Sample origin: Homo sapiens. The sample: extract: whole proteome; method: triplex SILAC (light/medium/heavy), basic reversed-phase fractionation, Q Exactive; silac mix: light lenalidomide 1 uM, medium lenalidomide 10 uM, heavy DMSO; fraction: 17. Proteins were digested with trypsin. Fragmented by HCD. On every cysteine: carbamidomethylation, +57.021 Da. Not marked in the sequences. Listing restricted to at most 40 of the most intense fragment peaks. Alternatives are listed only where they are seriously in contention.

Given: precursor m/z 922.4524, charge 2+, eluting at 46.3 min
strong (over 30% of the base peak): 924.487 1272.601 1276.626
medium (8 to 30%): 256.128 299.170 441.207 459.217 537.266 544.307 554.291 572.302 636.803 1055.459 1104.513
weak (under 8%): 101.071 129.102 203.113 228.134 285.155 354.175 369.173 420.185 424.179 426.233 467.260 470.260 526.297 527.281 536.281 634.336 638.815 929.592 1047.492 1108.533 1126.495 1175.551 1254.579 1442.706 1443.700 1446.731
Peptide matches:
- SSVQGLPAGPNSDTSLDAK | probable
Precursor mass error: -3.1 ppm | Protein: Serine/threonine-protein kinase LATS2 (LATS2, Q9NRM7) | Protein positions: 32-50 | Precursor neutral mass: 1842.890 Da
What each peak is: 1272.601 y13+, 554.291 b6-H2O+, 1104.513 y11+, 459.217 b5+, 544.307 a6+, 636.803 y13++, 441.207 b5-H2O+, 572.302 b6+, 256.128 b3-H2O+, 299.170 int(QGL), 1443.700 y15+ 13C, 129.102 y1-H2O+, 1047.492 y10+, 228.134 int(VQ), 1442.706 y15+, 285.155 int(VQG), 634.336 y6+, 1175.551 y12+, 101.071 imm. Q